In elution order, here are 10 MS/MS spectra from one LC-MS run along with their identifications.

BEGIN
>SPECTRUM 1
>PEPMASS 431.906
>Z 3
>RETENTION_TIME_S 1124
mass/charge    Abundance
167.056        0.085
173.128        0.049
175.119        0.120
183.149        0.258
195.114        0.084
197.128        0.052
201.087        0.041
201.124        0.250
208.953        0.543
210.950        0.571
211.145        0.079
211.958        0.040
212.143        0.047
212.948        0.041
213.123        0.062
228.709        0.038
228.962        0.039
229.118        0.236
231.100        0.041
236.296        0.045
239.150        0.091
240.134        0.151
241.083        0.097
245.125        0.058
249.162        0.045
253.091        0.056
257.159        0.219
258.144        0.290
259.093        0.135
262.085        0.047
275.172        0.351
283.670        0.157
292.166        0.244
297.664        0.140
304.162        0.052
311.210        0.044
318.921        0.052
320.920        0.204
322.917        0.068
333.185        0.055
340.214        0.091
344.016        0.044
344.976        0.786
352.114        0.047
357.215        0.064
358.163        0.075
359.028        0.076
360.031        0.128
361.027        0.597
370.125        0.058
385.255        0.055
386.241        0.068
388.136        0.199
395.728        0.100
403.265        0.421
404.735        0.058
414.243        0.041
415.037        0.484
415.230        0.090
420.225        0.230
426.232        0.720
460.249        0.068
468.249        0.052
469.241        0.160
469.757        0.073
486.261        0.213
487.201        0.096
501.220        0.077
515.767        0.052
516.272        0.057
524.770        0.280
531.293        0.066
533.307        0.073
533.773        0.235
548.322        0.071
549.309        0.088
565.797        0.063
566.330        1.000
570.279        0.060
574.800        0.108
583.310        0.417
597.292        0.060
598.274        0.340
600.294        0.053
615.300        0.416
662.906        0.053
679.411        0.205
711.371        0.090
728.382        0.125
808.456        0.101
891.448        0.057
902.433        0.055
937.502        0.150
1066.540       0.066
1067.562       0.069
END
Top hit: KVEEEIYKQK [confident, 99%]
Mods: none
Share of listed intensity explained: 57%
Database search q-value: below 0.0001
Source protein: citrate synthase (unknown stereospecificity) (gltA, O66541)
Location: 172-181
Peak identities: 201.124 -> int(VE-CO); 211.145 -> b2-NH3; 229.118 -> int(VE); 231.100 -> int(EE-CO); 241.083 -> int(EE-H2O); 257.159 -> y2-H2O; 258.144 -> y2-NH3; 259.093 -> int(EE); 275.172 -> y2; 283.670 -> y4²⁺; 292.166 -> int(YK); 340.214 -> y5²⁺; 357.215 -> b3; 358.163 -> int(VEE); 370.125 -> int(EEE-H2O); 385.255 -> y3-H2O; 386.241 -> y3-NH3; 388.136 -> int(EEE); 395.728 -> y6-H2O²⁺; 403.265 -> y3; 404.735 -> y6²⁺; 420.225 -> int(YKQ); 426.232 -> parent-NH3³⁺; 460.249 -> y7-H2O²⁺; 468.249 -> b4-H2O; 486.261 -> b4; 501.220 -> int(EEEI); 524.770 -> y8-H2O²⁺; 533.307 -> int(IYKQ); 533.773 -> y8²⁺; 548.322 -> y4-H2O; 549.309 -> y4-NH3; 565.797 -> b9-NH3²⁺; 566.330 -> y4; 574.800 -> y9-NH3²⁺; 583.310 -> y9²⁺; 597.292 -> b5-H2O; 598.274 -> b5-NH3; 615.300 -> b5; 679.411 -> y5; 728.382 -> b6; 808.456 -> y6; 891.448 -> b7; 937.502 -> y7; 1066.540 -> y8

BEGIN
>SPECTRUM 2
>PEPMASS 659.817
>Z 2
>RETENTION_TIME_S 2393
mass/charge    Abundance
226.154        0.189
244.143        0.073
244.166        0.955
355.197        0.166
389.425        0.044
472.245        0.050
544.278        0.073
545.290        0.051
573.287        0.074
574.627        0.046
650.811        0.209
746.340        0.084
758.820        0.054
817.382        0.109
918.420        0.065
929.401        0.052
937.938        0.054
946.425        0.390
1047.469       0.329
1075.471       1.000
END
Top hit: RPSFEEAEEPK [probable, 90%]
Mods: none
Share of listed intensity explained: 87%
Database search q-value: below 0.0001
Source protein: D-aminoacyl-tRNA deacylase (dtd, O66742)
Location: 90-100
Peak identities: 226.154 -> y2-H2O; 244.166 -> y2; 355.197 -> y3-H2O; 573.287 -> y5; 650.811 -> parent-H2O²⁺; 746.340 -> b6; 817.382 -> b7; 929.401 -> b8-NH3; 946.425 -> b8; 1047.469 -> y9-H2O; 1075.471 -> b9

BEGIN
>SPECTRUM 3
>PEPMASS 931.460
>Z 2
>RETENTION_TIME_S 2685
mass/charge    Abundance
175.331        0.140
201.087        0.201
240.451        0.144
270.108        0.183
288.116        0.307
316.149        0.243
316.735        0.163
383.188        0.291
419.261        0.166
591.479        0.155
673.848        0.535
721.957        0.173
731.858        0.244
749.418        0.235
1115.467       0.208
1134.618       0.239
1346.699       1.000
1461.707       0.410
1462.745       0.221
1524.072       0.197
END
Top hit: AESIDPDANTVTTQSGKK [probable, 90%]
Mods: none
Share of listed intensity explained: 70%
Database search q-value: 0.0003
Source protein: Sulfide-quinone reductase (sqr, O67931)
Location: 78-95
Peak identities: 201.087 -> b2; 270.108 -> b3-H2O; 288.116 -> b3; 316.149 -> int(SID); 383.188 -> b4-H2O; 419.261 -> y4; 673.848 -> y13²⁺; 749.418 -> y7; 1134.618 -> y11; 1346.699 -> y13; 1461.707 -> y14

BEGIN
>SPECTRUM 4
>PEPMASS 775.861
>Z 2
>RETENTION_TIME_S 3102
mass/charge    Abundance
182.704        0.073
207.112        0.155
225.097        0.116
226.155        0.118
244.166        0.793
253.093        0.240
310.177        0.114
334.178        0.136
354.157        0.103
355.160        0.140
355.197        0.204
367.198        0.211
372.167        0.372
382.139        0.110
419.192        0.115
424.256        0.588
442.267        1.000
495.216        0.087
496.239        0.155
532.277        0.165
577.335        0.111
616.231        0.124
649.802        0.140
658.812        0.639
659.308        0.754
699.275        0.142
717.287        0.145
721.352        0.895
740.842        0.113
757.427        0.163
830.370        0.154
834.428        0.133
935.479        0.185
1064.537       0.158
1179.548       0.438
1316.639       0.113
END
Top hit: AYHDETLPQEGYK [confident, 99%]
Mods: none
Share of listed intensity explained: 59%
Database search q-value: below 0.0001
Source protein: Phosphomethylpyrimidine synthase (thiC, O67259)
Location: 406-418
Peak identities: 207.112 -> a2; 225.097 -> int(HD-CO); 253.093 -> int(HD); 310.177 -> y2; 354.157 -> b3-H2O; 355.160 -> int(PQE); 367.198 -> y3; 372.167 -> b3; 496.239 -> y4; 616.231 -> b5; 649.802 -> y11-H2O²⁺; 658.812 -> y11²⁺; 659.308 -> y11²⁺ isotope; 699.275 -> b6-H2O; 717.287 -> b6; 721.352 -> y6; 830.370 -> b7; 834.428 -> y7; 935.479 -> y8; 1064.537 -> y9; 1179.548 -> y10

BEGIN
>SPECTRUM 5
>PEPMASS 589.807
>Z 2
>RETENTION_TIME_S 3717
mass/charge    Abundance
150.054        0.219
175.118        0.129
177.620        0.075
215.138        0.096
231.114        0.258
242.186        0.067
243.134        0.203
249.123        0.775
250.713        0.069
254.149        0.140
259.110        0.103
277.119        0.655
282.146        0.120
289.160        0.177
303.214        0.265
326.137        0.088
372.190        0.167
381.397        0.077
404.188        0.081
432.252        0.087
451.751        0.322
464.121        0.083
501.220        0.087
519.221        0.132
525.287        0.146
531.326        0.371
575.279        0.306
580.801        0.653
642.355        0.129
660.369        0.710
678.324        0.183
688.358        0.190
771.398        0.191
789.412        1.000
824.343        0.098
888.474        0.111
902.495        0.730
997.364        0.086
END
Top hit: EFLEEVERK [confident, 99%]
Mods: none
Share of listed intensity explained: 70%
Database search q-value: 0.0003
Source protein: Ferredoxin oxidoreductase beta subunit (forB2, O67230)
Location: 274-282
Peak identities: 215.138 -> int(LE-CO); 243.134 -> int(LE); 249.123 -> a2; 259.110 -> b2-H2O; 277.119 -> b2; 303.214 -> y2; 372.190 -> b3-H2O; 432.252 -> y3; 451.751 -> y7²⁺; 525.287 -> y8²⁺; 531.326 -> y4; 580.801 -> parent-H2O²⁺; 642.355 -> y5-H2O; 660.369 -> y5; 771.398 -> y6-H2O; 789.412 -> y6; 902.495 -> y7

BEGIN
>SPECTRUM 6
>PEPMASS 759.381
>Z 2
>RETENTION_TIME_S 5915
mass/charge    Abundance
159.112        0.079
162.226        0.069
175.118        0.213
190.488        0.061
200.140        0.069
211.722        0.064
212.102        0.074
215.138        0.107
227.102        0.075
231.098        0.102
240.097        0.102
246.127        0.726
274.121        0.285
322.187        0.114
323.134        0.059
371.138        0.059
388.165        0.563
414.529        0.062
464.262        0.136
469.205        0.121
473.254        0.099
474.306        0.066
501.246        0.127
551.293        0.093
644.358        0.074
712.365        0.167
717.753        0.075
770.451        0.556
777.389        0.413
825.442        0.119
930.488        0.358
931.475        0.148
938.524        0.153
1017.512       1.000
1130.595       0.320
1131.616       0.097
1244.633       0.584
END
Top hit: C[Carbamidomethyl]INISC[Carbamidomethyl]PAQSVLR [confident, 99%]
Mods: carbamidomethylation on C1 and carbamidomethylation on C6
Share of listed intensity explained: 65%
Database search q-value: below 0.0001
Source protein: DNA ligase (ligA, O66880)
Location: 456-468
Peak identities: 175.118 -> y1; 246.127 -> a2; 274.121 -> b2; 371.138 -> b3-NH3; 388.165 -> b3; 473.254 -> a4; 474.306 -> y4; 501.246 -> b4; 770.451 -> y7; 930.488 -> y8; 1017.512 -> y9; 1130.595 -> y10; 1244.633 -> y11

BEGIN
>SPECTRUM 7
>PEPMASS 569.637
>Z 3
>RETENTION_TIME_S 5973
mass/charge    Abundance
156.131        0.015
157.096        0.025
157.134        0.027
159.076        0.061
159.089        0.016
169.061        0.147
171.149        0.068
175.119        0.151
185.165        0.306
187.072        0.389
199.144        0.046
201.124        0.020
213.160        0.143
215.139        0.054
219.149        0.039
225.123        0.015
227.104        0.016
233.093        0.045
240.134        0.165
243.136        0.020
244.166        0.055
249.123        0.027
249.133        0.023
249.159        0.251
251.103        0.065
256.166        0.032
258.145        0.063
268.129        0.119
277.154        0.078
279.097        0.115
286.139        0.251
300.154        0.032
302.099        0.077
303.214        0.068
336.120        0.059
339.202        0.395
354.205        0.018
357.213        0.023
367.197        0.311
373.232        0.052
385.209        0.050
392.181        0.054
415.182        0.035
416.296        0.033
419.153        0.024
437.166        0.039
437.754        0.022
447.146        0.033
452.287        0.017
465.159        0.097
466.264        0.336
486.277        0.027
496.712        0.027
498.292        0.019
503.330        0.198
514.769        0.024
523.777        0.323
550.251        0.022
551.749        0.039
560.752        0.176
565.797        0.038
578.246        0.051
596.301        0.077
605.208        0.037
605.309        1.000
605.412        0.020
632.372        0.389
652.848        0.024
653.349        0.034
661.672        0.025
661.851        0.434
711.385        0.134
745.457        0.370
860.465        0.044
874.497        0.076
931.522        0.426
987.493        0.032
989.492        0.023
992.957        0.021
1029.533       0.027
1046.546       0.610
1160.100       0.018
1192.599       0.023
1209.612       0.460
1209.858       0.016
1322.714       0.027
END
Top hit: EGVVIYDGEIESLKR [confident, 99%]
Mods: none
Share of listed intensity explained: 83%
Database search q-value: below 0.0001
Source protein: Translation initiation factor IF-2 (infB, O67825)
Location: 749-763
Peak identities: 157.096 -> int(GV); 159.076 -> a2; 169.061 -> b2-H2O; 171.149 -> int(VV-CO); 175.119 -> y1; 185.165 -> int(VI-CO); 187.072 -> b2; 199.144 -> int(VV); 201.124 -> int(SL); 213.160 -> int(VI); 215.139 -> int(EI-CO); 225.123 -> int(EI-H2O); 243.136 -> int(EI); 249.159 -> int(IY-CO); 251.103 -> int(YD-CO); 256.166 -> int(GVV); 258.145 -> a3; 268.129 -> b3-H2O; 277.154 -> int(IY); 279.097 -> int(YD); 286.139 -> b3; 300.154 -> int(GEI); 302.099 -> int(DGE); 303.214 -> y2; 336.120 -> int(YDG); 357.213 -> a4; 367.197 -> b4-H2O; 373.232 -> y6²⁺; 385.209 -> b4; 392.181 -> int(IYD); 415.182 -> int(DGEI); 416.296 -> y3; 437.754 -> y7²⁺; 465.159 -> int(YDGE); 466.264 -> y8²⁺; 498.292 -> b5; 503.330 -> y4; 514.769 -> y9-H2O²⁺; 523.777 -> y9²⁺; 596.301 -> y10-H2O²⁺; 605.309 -> y10²⁺; 632.372 -> y5; 652.848 -> y11-H2O²⁺; 653.349 -> y11-H2O²⁺ isotope; 661.851 -> y11²⁺; 711.385 -> y12²⁺; 745.457 -> y6; 874.497 -> y7; 931.522 -> y8; 1046.546 -> y9; 1209.612 -> y10

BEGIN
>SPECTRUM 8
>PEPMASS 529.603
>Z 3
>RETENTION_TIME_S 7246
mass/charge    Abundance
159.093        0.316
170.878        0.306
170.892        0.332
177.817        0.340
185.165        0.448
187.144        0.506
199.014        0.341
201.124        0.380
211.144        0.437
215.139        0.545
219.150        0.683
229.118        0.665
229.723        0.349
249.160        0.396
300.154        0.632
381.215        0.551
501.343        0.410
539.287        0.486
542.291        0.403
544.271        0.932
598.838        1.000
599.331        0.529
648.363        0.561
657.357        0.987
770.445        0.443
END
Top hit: IDAVSDSEILYAYK [probable, 90%]
Mods: none
Share of listed intensity explained: 35%
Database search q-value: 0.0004
Source protein: Threonine synthase (thrC2, O66740)
Location: 265-278
Peak identities: 201.124 -> a2; 229.118 -> b2; 300.154 -> b3; 381.215 -> y3; 544.271 -> y4; 657.357 -> y5; 770.445 -> y6

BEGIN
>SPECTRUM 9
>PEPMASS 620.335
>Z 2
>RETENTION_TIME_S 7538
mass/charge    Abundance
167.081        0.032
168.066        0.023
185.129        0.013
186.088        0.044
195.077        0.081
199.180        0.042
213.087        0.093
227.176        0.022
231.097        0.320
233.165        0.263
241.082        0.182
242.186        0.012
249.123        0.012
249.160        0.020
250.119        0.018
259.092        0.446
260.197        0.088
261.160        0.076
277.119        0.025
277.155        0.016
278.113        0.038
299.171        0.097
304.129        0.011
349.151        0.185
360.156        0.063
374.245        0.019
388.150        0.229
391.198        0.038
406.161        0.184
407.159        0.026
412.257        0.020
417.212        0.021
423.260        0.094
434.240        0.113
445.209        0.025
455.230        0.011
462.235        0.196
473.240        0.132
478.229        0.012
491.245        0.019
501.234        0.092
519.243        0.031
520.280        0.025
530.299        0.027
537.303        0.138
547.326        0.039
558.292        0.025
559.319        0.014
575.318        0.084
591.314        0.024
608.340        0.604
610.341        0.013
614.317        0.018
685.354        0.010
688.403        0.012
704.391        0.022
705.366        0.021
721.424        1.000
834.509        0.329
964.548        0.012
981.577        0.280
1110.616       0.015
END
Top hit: EEFIIANYIK [confident, 99%]
Mods: none
Share of listed intensity explained: 86%
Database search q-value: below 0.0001
Source protein: Phosphoenolpyruvate synthase (ppsA, O67899)
Location: 524-533
Peak identities: 185.129 -> int(IA); 186.088 -> int(AN); 199.180 -> int(II-CO); 227.176 -> int(II); 231.097 -> a2; 233.165 -> int(FI-CO); 241.082 -> b2-H2O; 242.186 -> y2-H2O; 249.123 -> int(EF-CO); 249.160 -> int(YI-CO); 250.119 -> int(NY-CO); 259.092 -> b2; 260.197 -> y2; 261.160 -> int(FI); 277.119 -> int(EF); 277.155 -> int(YI); 278.113 -> int(NY); 299.171 -> int(IAN); 349.151 -> int(ANY); 374.245 -> int(FII); 388.150 -> b3-H2O; 391.198 -> int(NYI); 406.161 -> b3; 412.257 -> int(IIAN); 423.260 -> y3; 462.235 -> int(IANY); 501.234 -> b4-H2O; 519.243 -> b4; 520.280 -> y4-NH3; 537.303 -> y4; 591.314 -> y5-NH3; 608.340 -> y5; 614.317 -> b5-H2O; 685.354 -> b6-H2O; 704.391 -> y6-NH3; 721.424 -> y6; 834.509 -> y7; 964.548 -> y8-NH3; 981.577 -> y8; 1110.616 -> y9

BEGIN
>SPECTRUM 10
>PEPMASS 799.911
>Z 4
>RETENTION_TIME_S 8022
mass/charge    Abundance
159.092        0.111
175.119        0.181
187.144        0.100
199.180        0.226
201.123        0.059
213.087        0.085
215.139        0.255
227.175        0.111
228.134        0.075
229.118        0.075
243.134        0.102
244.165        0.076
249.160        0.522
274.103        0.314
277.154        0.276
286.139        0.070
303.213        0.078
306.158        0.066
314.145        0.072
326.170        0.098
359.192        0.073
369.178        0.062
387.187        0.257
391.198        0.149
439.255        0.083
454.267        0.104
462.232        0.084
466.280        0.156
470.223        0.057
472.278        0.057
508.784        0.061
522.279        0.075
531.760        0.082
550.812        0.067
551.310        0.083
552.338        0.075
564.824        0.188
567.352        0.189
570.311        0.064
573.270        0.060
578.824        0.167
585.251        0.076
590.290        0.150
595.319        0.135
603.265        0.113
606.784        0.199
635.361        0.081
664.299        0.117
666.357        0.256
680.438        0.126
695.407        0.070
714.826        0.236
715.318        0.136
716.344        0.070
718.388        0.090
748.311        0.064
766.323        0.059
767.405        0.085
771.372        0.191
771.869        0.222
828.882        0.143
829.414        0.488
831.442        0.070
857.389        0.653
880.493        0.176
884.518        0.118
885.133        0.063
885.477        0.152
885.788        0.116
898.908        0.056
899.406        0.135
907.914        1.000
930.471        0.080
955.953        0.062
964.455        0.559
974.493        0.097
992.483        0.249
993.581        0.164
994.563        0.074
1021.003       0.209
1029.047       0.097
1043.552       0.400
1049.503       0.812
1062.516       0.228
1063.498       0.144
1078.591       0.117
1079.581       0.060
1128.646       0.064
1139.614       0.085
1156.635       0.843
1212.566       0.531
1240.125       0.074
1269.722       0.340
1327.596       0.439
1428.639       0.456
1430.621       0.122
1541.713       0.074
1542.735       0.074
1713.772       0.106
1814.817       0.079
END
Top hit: YLNAQKPDLLIITGDLTDYGYYAEYKR [confident, 99%]
Mods: none
Share of listed intensity explained: 77%
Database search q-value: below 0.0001
Source protein: Calcineurin-like phosphoesterase domain-containing protein (aq_684, O66909)
Location: 27-53
Peak identities: 175.119 -> y1; 187.144 -> int(IT-CO); 199.180 -> int(LL-CO); 201.123 -> int(DL-CO); 213.087 -> int(PD); 215.139 -> int(IT); 227.175 -> int(LL); 228.134 -> int(LN); 229.118 -> int(DL); 249.160 -> a2; 274.103 -> int(TGD); 277.154 -> b2; 286.139 -> int(GDL); 303.213 -> y2; 314.145 -> int(NAQ); 326.170 -> int(PDL); 387.187 -> int(ITGD); 391.198 -> b3; 439.255 -> int(PDLL); 454.267 -> int(KPDL); 462.232 -> b4; 466.280 -> y3; 522.279 -> b9²⁺; 552.338 -> int(PDLLI); 570.311 -> b10-NH3²⁺; 573.270 -> b5-NH3; 578.824 -> b10²⁺; 590.290 -> b5; 595.319 -> y4; 606.784 -> y9²⁺; 635.361 -> b11²⁺; 664.299 -> y10²⁺; 666.357 -> y5; 714.826 -> y11²⁺; 718.388 -> b6; 771.372 -> y12²⁺; 771.869 -> y12²⁺ isotope; 828.882 -> y13²⁺; 829.414 -> y6; 857.389 -> y14²⁺; 898.908 -> y15-H2O²⁺; 899.406 -> y15-NH3²⁺; 907.914 -> y15²⁺; 930.471 -> b8; 955.953 -> y16-NH3²⁺; 964.455 -> y16²⁺; 992.483 -> y7; 1021.003 -> y17²⁺; 1043.552 -> b9; 1049.503 -> y8; 1128.646 -> a10; 1139.614 -> b10-NH3; 1156.635 -> b10; 1212.566 -> y9; 1240.125 -> y21²⁺; 1269.722 -> b11; 1327.596 -> y10; 1428.639 -> y11; 1541.713 -> y12; 1713.772 -> y14; 1814.817 -> y15

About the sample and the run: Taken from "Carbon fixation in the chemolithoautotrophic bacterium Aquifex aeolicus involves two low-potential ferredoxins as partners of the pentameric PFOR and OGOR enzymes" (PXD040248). The sample originates from Aquifex aeolicus. Cells lysed, total soluble and membrane proteins solubilised in 5% SDS, trypsin digested on S-Trap micro columns; nano-LC C18 (EASY-spray) on Q Exactive Plus, top-10 data-dependent acquisition, Proteome Discoverer/Sequest search. Digested with trypsin. The technique used to fragment the peptides was HCD.